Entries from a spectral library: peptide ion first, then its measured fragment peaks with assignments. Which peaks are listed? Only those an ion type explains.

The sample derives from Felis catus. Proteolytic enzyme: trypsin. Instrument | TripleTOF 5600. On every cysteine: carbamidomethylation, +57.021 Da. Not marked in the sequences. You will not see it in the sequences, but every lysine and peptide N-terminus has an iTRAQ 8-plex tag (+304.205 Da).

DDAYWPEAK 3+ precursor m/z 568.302
136.075; 303 immonium Y
159.092; 1000 immonium W
420.236; 375 b1
451.314; 402 y1
522.348; 176 y2
535.266; 662 b2
578.297; 83 a3
606.313; 425 b3
633.375; 86 y3-H2O
651.391; 161 y3
748.457; 134 y4
769.369; 304 b4
ID confidence: secure, 99%